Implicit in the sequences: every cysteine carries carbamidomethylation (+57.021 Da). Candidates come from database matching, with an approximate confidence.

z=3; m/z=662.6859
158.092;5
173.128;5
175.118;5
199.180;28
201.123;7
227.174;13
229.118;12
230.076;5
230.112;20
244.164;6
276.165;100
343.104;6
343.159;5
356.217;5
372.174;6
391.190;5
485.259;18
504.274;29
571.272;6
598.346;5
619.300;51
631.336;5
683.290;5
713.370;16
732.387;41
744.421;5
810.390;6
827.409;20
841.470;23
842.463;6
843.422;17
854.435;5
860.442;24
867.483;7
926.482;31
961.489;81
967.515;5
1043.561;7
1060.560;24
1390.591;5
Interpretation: LLEELDNVVTQLDLDTR
ID confidence: 0.99
Elemental formula: C85H144N22O32; Precursor error: +2.1 ppm; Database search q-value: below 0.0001; Protein match: EXOC1 (MEDL_20366, A0A8S3RHU5); Location: 303-319; Taxon: Mytilus edulis; Neutral mass: 1985.036 Da
Peak annotations: 276.165 = y2 | 961.489 = y8 | 619.300 = y5 | 732.387 = y6 | 926.482 = b8 | 504.274 = y4 | 199.180 = a2 | 1060.560 = y9 | 860.442 = y7 | 230.112 = internal TQ | 827.409 = b7 | 485.259 = b4 | 843.422 = y7-17 | 713.370 = b6 | 227.174 = b2 | 229.118 = internal LD | 201.123 = internal VT | 810.390 = b7-17 | 372.174 = internal LEE | 230.076 = internal DN | 356.217 = b3 | 391.190 = y3 | 343.159 = internal LDN | 175.118 = y1 | 173.128 = internal VT-28 | 598.346 = b5 | 158.092 = y1-17

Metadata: organism=Mytilus edulis. Conditions of this sample: material: digestive gland mitochondria; extract: phosphoprotein enrichment; treatment: normoxic control. The proteins were cleaved with trypsin. Source instrument: Q Exactive.